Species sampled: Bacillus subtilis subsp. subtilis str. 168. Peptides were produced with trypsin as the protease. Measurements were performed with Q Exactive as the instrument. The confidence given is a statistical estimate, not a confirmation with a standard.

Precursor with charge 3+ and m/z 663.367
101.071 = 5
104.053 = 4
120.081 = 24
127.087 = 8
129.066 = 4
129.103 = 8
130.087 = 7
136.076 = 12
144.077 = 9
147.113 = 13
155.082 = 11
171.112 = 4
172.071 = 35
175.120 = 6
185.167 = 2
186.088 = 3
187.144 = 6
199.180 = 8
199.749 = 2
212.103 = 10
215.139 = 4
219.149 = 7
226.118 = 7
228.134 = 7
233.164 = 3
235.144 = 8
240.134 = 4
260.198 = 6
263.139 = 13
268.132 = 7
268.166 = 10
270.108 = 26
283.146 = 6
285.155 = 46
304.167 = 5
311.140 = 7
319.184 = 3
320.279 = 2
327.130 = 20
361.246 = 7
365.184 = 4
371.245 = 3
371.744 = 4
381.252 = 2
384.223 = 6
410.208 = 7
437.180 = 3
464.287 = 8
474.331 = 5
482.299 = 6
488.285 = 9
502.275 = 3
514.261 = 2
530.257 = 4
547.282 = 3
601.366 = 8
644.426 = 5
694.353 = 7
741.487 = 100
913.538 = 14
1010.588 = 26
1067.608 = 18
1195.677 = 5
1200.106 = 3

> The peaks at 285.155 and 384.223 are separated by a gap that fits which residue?
Measured gap 99.068 versus residue mass 99.068: a match to valine (V).

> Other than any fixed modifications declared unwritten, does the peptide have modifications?
No modification to report.

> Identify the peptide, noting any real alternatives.
NGIVYFVGAGPGDPGLLTIK (confident)

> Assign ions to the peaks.
internal-GA-CO (101.071), imm. F (120.081), internal-GP-CO (127.087), internal-GA (129.066), y1-H2O (129.103), y1-NH3 (130.087), imm. Y (136.076), a2 (144.077), y1 (147.113), internal-GP (155.082), internal-GI (171.112), b2 (172.071), internal-GAG (186.088), internal-LT-CO (187.144), internal-GPG (212.103), internal-LT (215.139), internal-AGP (226.118), internal-VGA (228.134), internal-VY-CO (235.144), y2 (260.198), internal-VY (263.139), b3-NH3 (268.132), internal-PGL (268.166), internal-PGD (270.108), internal-YF-CO (283.146), b3 (285.155), internal-FVG (304.167), internal-YF (311.140), internal-GPGD (327.130), y3 (361.246), y7^2+ (371.245), internal-PGLL (381.252), b4 (384.223), internal-VYF (410.208), y4 (474.331), internal-PGLLT (482.299), b5-NH3 (530.257), b5 (547.282), y6 (644.426), b6 (694.353), y7 (741.487), y9 (913.538), y10 (1010.588), y11 (1067.608), y13 (1195.677)

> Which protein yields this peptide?
Uroporphyrinogen-III C-methyltransferase (nasF, P42437), residues 5 to 24.

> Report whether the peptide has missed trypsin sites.
None.

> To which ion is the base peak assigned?
The ion at m/z 741.487 is y7, corresponding to the last 7 residues (PGLLTIK), charge 1+.